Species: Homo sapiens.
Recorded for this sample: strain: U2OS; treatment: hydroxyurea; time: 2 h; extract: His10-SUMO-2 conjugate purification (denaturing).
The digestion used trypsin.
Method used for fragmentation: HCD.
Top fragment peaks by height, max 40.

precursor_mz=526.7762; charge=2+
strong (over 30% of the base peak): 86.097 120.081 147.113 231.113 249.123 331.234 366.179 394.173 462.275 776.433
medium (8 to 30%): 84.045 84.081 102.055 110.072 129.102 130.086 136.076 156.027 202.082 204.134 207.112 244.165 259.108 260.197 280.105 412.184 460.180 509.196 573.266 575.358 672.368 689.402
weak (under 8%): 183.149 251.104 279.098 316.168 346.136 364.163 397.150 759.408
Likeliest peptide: EFSNLMALK (very strong)
Calculated monoisotopic mass: 1051.5372 Da
Matched intensity: 60%
Organism: Homo sapiens
Neutral mass: 1051.538 Da
Fragment annotation: Imm-E-H2O (84.045) | Imm-K-NH3 (84.081) | Imm-L/I (86.097) | a1 (102.055) | Imm-F (120.081) | y1-H2O (129.102) | y1-NH3 (130.086) | y1 (147.113) | int. SN (202.082) | a2 (249.123) | b2-H2O (259.108) | y2 (260.197) | int. LMA (316.168) | y3 (331.234) | b3-H2O (346.136) | b4-H2O (460.180) | y4 (462.275) | b5-H2O (573.266) | y5 (575.358) | y6-NH3 (672.368) | y6 (689.402) | y7-NH3 (759.408) | y7 (776.433)